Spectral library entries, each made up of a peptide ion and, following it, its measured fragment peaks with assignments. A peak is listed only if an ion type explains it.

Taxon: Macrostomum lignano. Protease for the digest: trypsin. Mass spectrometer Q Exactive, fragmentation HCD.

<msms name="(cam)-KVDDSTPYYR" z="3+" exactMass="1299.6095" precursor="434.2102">
<mass>112.087 136.076 158.092 175.119 186.124 233.128 257.197 261.123 268.165 299.652 321.155 338.182 400.218 484.218 501.245 515.246 581.271 584.267 598.298 602.274</mass>
<h>7 56 11 59 20 23 7 14 12 43 13 28 14 5 50 22 9 18 100 6</h>
<label>"imm R-NH3" "imm Y" "y1-NH3" "y1" "b1" "int. PY-CO" "a2" "int. PY" "b2-NH3" "y4 2+" "y2-NH3" "y2" "b3" "y3-NH3" "y3" "b4" "y4-NH3" "b5-H2O" "y4" "b5"</label>
</msms>
Reliability: fairly high, 85%